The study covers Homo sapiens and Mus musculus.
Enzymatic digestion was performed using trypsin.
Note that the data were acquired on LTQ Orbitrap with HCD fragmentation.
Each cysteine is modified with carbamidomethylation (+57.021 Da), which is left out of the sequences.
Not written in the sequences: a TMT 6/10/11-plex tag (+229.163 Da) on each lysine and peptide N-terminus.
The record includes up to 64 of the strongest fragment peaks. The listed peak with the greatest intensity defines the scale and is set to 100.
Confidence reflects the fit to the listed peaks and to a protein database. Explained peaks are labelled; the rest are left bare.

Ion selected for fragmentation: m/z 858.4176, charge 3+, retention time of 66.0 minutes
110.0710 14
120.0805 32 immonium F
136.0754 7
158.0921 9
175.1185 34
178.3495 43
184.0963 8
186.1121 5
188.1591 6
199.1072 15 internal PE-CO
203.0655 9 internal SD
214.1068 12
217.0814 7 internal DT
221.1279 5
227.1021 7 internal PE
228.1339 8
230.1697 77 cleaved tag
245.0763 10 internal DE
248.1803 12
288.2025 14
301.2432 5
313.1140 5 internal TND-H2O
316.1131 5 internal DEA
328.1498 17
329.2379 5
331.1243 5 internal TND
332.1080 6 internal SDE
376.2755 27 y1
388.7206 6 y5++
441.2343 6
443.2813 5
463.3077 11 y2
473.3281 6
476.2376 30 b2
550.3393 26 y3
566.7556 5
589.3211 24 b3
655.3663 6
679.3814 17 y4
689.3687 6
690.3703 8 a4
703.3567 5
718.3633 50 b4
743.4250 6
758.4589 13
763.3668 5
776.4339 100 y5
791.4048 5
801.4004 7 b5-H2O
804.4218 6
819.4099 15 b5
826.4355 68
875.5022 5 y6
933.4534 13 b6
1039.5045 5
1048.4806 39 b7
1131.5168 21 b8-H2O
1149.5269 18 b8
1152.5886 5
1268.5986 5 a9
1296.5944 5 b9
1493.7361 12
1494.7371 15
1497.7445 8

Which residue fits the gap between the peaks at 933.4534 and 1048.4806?
The gap amounts to 115.0272; the matching residue is aspartate (D) at residue mass 115.0269.

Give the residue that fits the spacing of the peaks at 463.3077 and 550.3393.
Difference 87.0316, in line with serine (S) (residue mass 87.0320).

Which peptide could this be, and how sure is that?
MDIETNDTFSDEAVPESSK [very strong]

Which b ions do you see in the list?
b2, b3, b4, b5, b6, b7, b8 and b9.